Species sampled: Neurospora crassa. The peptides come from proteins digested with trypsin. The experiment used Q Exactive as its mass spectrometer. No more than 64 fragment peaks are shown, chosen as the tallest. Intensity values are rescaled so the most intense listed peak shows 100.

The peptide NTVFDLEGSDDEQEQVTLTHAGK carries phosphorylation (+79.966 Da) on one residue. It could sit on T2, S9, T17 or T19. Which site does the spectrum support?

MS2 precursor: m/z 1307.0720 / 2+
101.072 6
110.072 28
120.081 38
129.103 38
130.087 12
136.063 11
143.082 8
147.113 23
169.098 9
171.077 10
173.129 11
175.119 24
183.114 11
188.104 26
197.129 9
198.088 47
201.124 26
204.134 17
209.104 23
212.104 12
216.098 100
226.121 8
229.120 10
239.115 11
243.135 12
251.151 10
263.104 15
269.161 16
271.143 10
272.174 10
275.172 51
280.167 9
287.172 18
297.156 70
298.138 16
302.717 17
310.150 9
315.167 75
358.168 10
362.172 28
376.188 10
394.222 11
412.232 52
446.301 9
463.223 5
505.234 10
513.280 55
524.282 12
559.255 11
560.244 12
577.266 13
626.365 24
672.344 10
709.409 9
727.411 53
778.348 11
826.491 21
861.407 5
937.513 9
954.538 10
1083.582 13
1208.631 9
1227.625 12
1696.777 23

Agreement with b2+ at 216.098, b3+ at 315.167 and b5+ at 577.266 is found for S9 but not for T2. The assignment to S9 agrees with y7+ at 727.411, y9+ at 954.538 and y10+ at 1083.582, while the assignment to T17 does not. y5+ at 513.280, y6+ at 626.365 and y7+ at 727.411 will fit S9 but will not fit T19. S9 bears the modification, and the peptide is NTVFDLEGS[+79.9663]DDEQEQVTLTHAGK.

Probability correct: 99%
Identified fragments: 101.072 (imm(Q)); 110.072 (imm(H)); 120.081 (imm(F)); 129.103 (y1-H2O+); 130.087 (y1-NH3+); 147.113 (y1+); 173.129 (TV-CO internal); 183.114 (TV-H2O internal); 188.104 (a2+); 198.088 (b2-H2O+); 201.124 (TV internal); 204.134 (y2+); 209.104 (HA internal); 216.098 (b2+); 229.120 (DL internal); 239.115 (TH internal); 243.135 (LE internal); 263.104 (FD internal); 275.172 (y3+); 287.172 (a3+); 297.156 (b3-H2O+); 298.138 (b3-NH3+); 310.150 (THA internal); 315.167 (b3+); 362.172 (VFD internal); 376.188 (FDL internal); 394.222 (y4-H2O+); 412.232 (y4+); 463.223 (TVFD internal); 505.234 (FDLE internal); 513.280 (y5+); 559.255 (b5-H2O+); 577.266 (b5+); 626.365 (y6+); 672.344 (b6-H2O+); 709.409 (y7-H2O+); 727.411 (y7+); 937.513 (y9-NH3+); 954.538 (y9+); 1083.582 (y10+); 1696.777 (y16-H3PO4+)